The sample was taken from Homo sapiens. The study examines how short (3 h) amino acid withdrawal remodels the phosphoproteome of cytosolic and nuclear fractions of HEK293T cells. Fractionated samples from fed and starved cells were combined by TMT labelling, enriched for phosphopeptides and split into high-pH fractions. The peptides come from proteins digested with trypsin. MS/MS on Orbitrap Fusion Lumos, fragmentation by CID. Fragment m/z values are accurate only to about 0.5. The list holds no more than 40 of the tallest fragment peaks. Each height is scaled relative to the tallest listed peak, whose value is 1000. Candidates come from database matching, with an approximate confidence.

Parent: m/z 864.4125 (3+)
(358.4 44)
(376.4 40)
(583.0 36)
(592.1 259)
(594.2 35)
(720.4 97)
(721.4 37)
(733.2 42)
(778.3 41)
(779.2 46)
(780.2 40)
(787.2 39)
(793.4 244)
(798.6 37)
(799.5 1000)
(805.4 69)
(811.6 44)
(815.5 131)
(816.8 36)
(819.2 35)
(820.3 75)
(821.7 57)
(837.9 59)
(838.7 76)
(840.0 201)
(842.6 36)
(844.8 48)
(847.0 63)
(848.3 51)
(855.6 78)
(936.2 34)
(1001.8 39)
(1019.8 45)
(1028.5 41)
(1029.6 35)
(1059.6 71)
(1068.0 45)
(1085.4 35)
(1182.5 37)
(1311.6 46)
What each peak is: y5 (594.2), y10 (1085.4), y11 +P (1182.5), b5-H3PO4 (720.4), b10-H3PO4 (1311.6), y11 2+ or y16 3+ (592.1), b5-H3PO4 isotope (721.4)
Best hit: (+229.16)-QPPVS(+79.97)PLTLS(+79.97)PGPEAHQGFSR
Match probability: 60%
Close rivals: (+229.16)-QPPVSPLT(+79.97)LS(+79.97)PGPEAHQGFSR [20%]; (+229.16)-QPPVS(+79.97)PLT(+79.97)LSPGPEAHQGFSR [10%]
Localization is not certain.
Protein: CREB-regulated transcription coactivator 3 (CRTC3, Q6UUV7); Protein positions: 387-407